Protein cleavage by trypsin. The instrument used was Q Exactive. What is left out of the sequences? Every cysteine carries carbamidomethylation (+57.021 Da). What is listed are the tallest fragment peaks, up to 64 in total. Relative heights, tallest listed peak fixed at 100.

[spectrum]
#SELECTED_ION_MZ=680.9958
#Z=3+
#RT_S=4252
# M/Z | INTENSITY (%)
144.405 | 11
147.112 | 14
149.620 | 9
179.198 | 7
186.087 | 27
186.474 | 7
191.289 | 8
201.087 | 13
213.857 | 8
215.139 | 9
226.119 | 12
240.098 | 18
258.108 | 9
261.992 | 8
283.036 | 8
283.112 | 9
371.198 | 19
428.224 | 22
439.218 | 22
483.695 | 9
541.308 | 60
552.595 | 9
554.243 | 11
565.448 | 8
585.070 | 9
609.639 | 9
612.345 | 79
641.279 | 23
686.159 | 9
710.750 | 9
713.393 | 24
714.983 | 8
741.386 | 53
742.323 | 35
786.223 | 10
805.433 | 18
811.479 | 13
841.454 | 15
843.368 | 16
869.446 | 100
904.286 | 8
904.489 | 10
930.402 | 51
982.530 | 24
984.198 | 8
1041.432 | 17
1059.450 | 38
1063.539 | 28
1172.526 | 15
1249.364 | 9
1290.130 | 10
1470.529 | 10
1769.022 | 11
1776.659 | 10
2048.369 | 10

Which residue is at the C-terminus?
It is lysine (K).

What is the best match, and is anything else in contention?
RAAEIAEQLESTTSDYEK
Posterior probability: 0.99

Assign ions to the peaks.
147.112 is y1+ | 439.218 is y3+ | 554.243 is y4+ | 641.279 is y5+ | 742.323 is y6+ | 843.368 is y7+ | 930.402 is y8+ | 1059.450 is y9+ | 1172.526 is y10+ | 428.224 is b4+ | 541.308 is b5+ | 612.345 is b6+ | 741.386 is b7+ | 371.198 is b7++ | 869.446 is b8+ | 982.530 is b9+ | 1041.432 is y9-H2O+ | 713.393 is a7+ | 841.454 is a8+ | 201.087 is AE internal | 240.098 is EQ-H2O internal | 258.108 is EQ internal

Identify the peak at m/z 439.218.
For m/z 439.218, the assignment is y3+: the last 3 residues (YEK), charge 1+.

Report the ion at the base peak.
The m/z 869.446 peak is b8+, meaning the first 8 residues (RAAEIAEQ), charge 1+.